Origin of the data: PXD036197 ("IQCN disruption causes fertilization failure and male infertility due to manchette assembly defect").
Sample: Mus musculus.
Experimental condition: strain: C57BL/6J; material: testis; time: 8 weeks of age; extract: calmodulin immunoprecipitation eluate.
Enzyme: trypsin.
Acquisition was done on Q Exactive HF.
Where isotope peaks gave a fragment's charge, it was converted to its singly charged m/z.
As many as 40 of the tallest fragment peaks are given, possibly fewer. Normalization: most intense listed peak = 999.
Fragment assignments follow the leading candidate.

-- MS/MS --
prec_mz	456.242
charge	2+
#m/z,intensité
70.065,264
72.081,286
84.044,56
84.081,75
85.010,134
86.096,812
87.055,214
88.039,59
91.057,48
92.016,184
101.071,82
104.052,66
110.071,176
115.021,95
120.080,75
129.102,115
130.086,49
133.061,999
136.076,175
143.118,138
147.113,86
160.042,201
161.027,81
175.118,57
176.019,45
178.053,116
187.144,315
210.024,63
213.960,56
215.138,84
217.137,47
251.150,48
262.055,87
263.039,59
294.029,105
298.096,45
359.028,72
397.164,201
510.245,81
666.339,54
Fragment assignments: y1 133.061, b3 397.164, b4 510.245, b6 666.339, internal-HL 251.150, internal-C[Carbamidomethyl]H 298.096, V immonium 72.081, L/I immonium 86.096, N immonium 87.055, H immonium 110.071
Putative IDs:
- VC[Carbamidomethyl]HLVGIN (95%)
Theoretical neutral mass: 910.4695 Da | Explained intensity: 49% | Cleavages seen: 4 of 7 | Protein match: Myosin-11 (Myh11, O08638) | Position in protein: 381-388 | Measured neutral mass: 910.469 Da | Termini: one end was not made by the enzyme | Order not shown by the fragments: V1-H3, V5-G6